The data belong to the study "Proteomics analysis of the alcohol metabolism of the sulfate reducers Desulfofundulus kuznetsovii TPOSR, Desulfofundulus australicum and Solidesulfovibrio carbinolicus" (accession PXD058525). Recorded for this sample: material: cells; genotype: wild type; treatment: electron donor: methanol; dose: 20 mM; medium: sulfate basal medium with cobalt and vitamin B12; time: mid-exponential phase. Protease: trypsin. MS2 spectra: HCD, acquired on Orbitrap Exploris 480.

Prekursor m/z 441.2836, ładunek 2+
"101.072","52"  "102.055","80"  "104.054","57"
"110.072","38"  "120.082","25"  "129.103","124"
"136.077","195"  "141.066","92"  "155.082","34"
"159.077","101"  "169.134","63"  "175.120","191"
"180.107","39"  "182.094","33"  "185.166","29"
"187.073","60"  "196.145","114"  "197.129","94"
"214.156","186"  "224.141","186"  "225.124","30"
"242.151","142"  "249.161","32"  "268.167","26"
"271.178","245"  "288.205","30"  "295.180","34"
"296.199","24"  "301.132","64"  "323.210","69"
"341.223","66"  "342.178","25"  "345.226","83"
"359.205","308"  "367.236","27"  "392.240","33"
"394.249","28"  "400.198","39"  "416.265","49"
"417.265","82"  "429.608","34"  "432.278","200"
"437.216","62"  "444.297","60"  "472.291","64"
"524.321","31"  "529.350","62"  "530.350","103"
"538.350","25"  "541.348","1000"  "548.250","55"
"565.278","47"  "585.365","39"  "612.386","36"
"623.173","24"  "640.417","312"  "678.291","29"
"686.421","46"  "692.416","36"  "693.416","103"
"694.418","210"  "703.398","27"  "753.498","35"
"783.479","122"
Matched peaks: 175.120 is y1; 345.226 is y3; 444.297 is y4; 541.348 is y5; 271.178 is y5^2; 640.417 is y6; 753.498 is y7; 242.151 is b2; 341.223 is b3; 524.321 is y5-NH3; 224.141 is b2-H2O; 225.124 is b2-NH3; 323.210 is b3-H2O; 101.072 is a1; 214.156 is a2; 432.278 is precursor-H2O^2; 169.134 is int. VP-CO; 197.129 is int. VP; 268.167 is int. PVA; 296.199 is int. VPV; 367.236 is int. VPVA
Peptide call: QLVPVAVR
How sure: firm, 99%
Calculated monoisotopic mass: 880.5494 Da; Intensity explained: 52%; Backbone bonds with an ion: 6 of 7; Protein: Phosphohydrolase (C3Y92_00865, A0A4P6HHA8); Residues: 357-364; Order not shown by the fragments: A6-V7
Probably co-isolated: QALVKPTLIPSR, charge 3, m/z 441.61; its peaks: 359.205 is y3; 472.291 is y4; 686.421 is y6; 783.479 is y7